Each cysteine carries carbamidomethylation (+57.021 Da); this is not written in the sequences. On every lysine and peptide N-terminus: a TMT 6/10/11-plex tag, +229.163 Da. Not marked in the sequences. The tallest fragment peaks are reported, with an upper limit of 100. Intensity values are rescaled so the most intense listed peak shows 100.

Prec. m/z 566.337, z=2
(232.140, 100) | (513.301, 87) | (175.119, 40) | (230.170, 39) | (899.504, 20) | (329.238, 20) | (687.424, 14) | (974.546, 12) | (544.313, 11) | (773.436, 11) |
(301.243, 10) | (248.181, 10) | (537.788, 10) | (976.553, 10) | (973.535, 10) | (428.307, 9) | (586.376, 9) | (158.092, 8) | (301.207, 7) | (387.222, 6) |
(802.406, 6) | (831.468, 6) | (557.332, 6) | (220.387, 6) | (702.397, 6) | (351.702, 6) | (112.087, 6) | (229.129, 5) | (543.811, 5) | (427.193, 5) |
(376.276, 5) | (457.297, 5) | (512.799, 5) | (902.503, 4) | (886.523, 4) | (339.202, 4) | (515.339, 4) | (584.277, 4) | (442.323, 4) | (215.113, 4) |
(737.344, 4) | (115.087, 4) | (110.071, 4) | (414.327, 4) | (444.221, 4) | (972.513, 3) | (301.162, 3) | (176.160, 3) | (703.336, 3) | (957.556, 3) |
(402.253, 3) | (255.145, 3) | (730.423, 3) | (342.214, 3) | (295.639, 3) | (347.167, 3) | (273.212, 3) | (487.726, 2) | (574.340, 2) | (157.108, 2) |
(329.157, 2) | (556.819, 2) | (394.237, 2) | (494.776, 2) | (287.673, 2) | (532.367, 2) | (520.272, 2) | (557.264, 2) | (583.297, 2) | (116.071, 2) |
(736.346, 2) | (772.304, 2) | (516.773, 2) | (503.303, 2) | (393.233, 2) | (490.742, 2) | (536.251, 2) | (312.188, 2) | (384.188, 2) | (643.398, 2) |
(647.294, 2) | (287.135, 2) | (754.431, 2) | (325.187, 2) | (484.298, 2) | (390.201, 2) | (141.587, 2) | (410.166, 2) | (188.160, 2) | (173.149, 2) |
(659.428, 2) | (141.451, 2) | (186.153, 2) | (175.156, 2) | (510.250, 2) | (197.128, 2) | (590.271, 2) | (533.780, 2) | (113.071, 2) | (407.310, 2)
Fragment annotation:
- y1 +R, 175.119
- y7, 730.423
- y8 +T, 831.468
- b1 +A, 301.207
- b2 +T, 402.253
- b3 +T, 503.303
- b4 +A, 574.340
- b5 +Q, 702.397
- b6 +A, 773.436
- b7 +L, 886.523
- b8 +A, 957.556
- y1-H2O, 157.108
- y1-NH3, 158.092
- y2-NH3, 229.129
- y3-NH3, 342.214
- a1, 273.212
- parent-H2O++, 557.332
- imm R-NH3, 112.087
- whole tag, 230.170
Match: ATTAQALAR, firm, 99%
Mods: only the fixed ones; Chemical formula: C45[13C]4H87N14[15N]O15; Intensity explained: 23%; Bonds covered: 8 of 8; Specificity: one end was not made by the enzyme; Stretches of unproven order: none

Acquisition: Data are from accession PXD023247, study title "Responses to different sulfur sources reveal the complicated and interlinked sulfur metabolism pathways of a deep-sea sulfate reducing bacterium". The biological source of the sample is Oceanidesulfovibrio marinus. The sample: run type: fraction series; strain: CS1; material: cells. Proteolysis: trypsin. For these measurements the instrument was Q Exactive Plus and fragmentation was done by HCD.